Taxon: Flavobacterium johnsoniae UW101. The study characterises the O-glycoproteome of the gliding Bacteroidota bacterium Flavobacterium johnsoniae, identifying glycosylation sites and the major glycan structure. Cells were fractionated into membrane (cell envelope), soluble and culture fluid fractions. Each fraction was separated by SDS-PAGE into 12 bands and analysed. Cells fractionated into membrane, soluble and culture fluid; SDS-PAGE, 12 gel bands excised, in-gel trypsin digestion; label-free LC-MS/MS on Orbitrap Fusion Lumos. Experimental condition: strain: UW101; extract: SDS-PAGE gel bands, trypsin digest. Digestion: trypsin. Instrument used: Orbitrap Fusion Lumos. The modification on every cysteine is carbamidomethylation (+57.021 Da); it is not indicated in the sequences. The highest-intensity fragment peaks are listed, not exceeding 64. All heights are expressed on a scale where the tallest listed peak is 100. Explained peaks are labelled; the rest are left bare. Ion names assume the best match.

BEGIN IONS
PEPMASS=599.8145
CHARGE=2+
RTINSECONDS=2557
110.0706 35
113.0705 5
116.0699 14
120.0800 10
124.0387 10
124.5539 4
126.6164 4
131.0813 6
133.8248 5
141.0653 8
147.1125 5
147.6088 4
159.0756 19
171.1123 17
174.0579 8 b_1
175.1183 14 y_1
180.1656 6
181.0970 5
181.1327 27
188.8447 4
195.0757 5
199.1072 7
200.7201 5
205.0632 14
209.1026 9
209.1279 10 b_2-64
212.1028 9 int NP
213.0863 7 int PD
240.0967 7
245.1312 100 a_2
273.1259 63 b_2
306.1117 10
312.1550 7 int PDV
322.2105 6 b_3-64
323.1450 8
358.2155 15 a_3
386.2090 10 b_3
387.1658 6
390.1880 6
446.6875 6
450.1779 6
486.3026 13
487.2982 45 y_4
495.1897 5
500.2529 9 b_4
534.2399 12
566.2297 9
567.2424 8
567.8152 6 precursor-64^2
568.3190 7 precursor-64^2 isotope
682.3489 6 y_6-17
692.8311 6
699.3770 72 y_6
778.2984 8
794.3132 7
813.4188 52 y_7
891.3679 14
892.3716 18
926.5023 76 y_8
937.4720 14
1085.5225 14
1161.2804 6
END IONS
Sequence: [+26.0157]-M[+15.9949]VLNPDVNVR
Probability correct: 0.90
PTMs: an acetaldehyde adduct on the N-terminus and oxidation on M1
Matched intensity: 56%
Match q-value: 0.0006
Protein match: 4Fe-4S ferredoxin, iron-sulfur binding domain protein (Fjoh_1635, A5FJF2)
Location: 918-927
Taxon: Flavobacterium johnsoniae
Measured neutral mass: 1197.614 Da
Stretches of unproven order: P5-D6, V7-V9